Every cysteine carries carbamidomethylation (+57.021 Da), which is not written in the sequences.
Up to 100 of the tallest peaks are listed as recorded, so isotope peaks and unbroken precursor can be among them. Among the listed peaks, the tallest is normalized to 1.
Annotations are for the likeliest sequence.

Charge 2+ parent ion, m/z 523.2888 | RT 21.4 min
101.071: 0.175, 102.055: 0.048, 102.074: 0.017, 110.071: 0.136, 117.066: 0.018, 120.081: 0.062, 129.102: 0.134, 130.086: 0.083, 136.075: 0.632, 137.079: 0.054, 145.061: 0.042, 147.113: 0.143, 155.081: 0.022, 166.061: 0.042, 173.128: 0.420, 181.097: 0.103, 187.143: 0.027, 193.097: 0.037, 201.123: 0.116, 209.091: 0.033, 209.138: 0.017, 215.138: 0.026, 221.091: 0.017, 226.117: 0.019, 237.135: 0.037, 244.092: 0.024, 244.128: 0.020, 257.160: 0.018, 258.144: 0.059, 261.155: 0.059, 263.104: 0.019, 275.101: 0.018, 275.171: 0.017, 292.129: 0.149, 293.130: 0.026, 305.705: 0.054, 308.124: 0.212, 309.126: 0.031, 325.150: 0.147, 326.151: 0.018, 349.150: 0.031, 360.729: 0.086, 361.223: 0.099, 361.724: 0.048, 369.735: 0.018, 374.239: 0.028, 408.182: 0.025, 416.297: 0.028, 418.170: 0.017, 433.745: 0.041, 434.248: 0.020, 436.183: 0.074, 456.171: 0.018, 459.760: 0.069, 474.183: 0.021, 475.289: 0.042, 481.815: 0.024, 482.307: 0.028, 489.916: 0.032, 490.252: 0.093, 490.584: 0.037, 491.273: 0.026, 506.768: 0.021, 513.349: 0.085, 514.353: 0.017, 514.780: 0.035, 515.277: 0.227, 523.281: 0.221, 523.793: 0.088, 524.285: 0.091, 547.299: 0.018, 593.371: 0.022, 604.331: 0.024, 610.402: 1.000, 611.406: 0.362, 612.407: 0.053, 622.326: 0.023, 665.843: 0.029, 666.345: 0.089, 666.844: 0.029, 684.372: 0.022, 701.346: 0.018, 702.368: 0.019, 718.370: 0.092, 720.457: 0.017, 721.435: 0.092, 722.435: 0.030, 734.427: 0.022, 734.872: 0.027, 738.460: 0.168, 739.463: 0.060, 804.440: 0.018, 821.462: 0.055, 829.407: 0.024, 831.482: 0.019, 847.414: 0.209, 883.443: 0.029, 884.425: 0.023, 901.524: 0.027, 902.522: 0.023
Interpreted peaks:
y1	147.113
y3	416.297
y4	513.349
y5	610.402
y5++	305.705
y6	738.460
y6++	369.735
y7	901.524
b2	145.061
b3	308.124
b4	436.183
y1-H2O	129.102
y1-NH3	130.086
y5-NH3	593.371
y6-NH3	721.435
y6-NH3++	361.223
b4-H2O	418.170
a2	117.066
precursor-NH3++	514.780
internal GY-CO	193.097
internal GY	221.091
internal QP	226.117
internal YQ	292.129
internal GYQ	349.150
imm(Q)	101.071
imm(Y)	136.075
imm(Q) iso1	102.074
imm(Y) iso1	137.079
internal YQ iso1	293.130
b3 iso1	309.126
y6-NH3++ iso1	361.724
y4 iso1	514.353
y5 iso1	611.406
y5 iso2	612.407
y6-NH3 iso1	722.435
y6 iso1	739.463
y7 iso1	902.522
Possible peptides:
1) SGYQPPRLK (prob. 99%)
Modified residues: none | Elemental formula: C47H76N14O13 | Share of listed intensity explained: 54% | Bonds covered: 6 of 8 | Protein match: Mitogen-activated protein kinase kinase kinase kinase 1 (MAP4K1, Q92918) | Residues: 230-238 | Observed mass: 1044.563 Da

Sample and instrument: Sample source (organism): Homo sapiens. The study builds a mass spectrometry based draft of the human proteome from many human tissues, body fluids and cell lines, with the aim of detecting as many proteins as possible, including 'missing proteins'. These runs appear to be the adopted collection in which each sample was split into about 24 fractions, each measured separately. enzyme=trypsin. The technique used to fragment the peptides was HCD.